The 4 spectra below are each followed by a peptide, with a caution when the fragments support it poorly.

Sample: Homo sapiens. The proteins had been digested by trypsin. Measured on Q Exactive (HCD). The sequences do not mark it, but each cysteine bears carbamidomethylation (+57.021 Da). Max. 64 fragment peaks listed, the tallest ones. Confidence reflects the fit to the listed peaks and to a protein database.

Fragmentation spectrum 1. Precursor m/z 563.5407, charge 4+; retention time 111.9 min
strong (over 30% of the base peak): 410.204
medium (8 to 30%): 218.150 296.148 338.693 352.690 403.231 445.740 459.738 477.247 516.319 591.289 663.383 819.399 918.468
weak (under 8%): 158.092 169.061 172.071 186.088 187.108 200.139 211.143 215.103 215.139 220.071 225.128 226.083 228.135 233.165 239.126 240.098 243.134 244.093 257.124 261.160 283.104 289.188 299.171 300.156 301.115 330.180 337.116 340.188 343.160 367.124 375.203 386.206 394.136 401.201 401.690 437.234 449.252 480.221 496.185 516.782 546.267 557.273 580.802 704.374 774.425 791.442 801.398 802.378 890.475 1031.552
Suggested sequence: [Delta:H(2)C(2)]-LGEHNIEVLEGNEQFINAAK (tentative, 55%)
Peaks accounted for:
int. NA-CO	158.092
int. GN	172.071
int. NA	186.088
y(2)-H2O	200.139
int. IE-CO	215.139
y(2)	218.150
int. NE-H2O	226.083
int. NI	228.135
int. FI-CO	233.165
int. IE	243.134
int. NE	244.093
int. NAA	257.124
int. FI	261.160
int. EGN-H2O	283.104
y(3)	289.188
int. INA	299.171
int. LEG	300.156
int. EGN	301.115
int. FIN	375.203
y(4)-NH3	386.206
b(7)-H2O^2+	401.201
b(7)-NH3^2+	401.690
y(4)	403.231
b(7)^2+	410.204
b(8)^2+	459.738
y(5)	516.319
b(10)^2+	580.802
y(6)	663.383
y(7)	791.442
b(7)-H2O	801.398
b(7)-NH3	802.378
b(7)	819.399
a(8)	890.475
b(8)	918.468
b(9)	1031.552

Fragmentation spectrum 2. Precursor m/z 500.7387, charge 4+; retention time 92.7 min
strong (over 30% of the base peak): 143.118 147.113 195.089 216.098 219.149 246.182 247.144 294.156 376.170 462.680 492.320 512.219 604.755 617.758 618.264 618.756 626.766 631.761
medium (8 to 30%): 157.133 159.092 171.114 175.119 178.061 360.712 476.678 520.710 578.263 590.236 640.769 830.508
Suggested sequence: GHVFEESQVAGTPMFVVK, carrying a calcium ion in place of two protons (+37.947 Da) at an undetermined site (tentative, 40%)
Peaks accounted for:
y(1)	147.113
b(2)	195.089
y(2)	246.182
b(3)	294.156
y(6)^2+	360.712
int. PMF	376.170
b(8)^2+	476.678
y(4)	492.320
b(11)^2+	590.236
b(12)-H2O^2+	631.761
b(12)^2+	640.769

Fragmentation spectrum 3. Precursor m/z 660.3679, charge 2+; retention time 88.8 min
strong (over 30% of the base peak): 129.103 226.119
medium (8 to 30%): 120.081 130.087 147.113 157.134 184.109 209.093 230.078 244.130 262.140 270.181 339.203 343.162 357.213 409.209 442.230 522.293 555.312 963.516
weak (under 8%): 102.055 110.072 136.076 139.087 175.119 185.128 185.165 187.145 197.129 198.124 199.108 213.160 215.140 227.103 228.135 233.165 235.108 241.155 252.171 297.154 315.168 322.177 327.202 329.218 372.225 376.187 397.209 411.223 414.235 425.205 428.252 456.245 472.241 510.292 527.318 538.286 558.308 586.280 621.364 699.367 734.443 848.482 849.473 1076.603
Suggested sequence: DKLN[Deamidated]NLVLFDK (good, 90%) / DKLNN[Deamidated]LVLFDK (speculative, 10%)
Same sequence; the site is what is uncertain.
Elemental formula: C60H98N14O19
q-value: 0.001
Species: Homo sapiens
Peaks accounted for (first sequence):
imm(F)	120.081
y(1)-H2O	129.103
y(1)-NH3	130.087
y(1)	147.113
int. LV-CO	185.165
int. LV	213.160
b(2)-H2O	226.119
b(2)-NH3	227.103
int. NL	228.135
int. N[Deamidated]N	230.078
b(2)	244.130
y(2)	262.140
int. NLV	327.202
a(3)	329.218
b(3)-H2O	339.203
int. LN[Deamidated]N	343.162
b(3)	357.213
int. LFD	376.187
y(3)	409.209
int. N[Deamidated]NLV	442.230
int. LN[Deamidated]NL	456.245
b(4)	472.241
y(4)	522.293
b(5)	586.280
y(5)	621.364
b(6)	699.367
y(6)	734.443
y(7)	848.482
y(8)	963.516
y(9)	1076.603

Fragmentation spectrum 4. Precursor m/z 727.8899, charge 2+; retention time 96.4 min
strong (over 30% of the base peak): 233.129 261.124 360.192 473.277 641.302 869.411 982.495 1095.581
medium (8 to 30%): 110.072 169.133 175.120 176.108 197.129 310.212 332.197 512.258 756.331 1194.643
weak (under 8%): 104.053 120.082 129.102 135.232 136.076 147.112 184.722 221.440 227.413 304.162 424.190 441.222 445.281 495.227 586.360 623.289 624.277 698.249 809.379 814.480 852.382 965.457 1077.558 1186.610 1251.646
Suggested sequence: [Delta:H(2)C(2)]-FSVIILDEAHER (good, 90%)
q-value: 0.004
Species: Homo sapiens
Peaks accounted for:
imm(H)	110.072
imm(F)	120.082
y(1)	175.120
a(2)	233.129
b(2)	261.124
y(2)	304.162
a(3)	332.197
b(3)	360.192
y(3)-NH3	424.190
y(3)	441.222
a(4)	445.281
b(4)	473.277
y(4)-NH3	495.227
y(4)	512.258
b(5)	586.360
y(5)-H2O	623.289
y(5)-NH3	624.277
y(5)	641.302
y(6)	756.331
b(7)	814.480
y(7)-NH3	852.382
y(7)	869.411
y(8)	982.495
y(9)	1095.581
y(10)	1194.643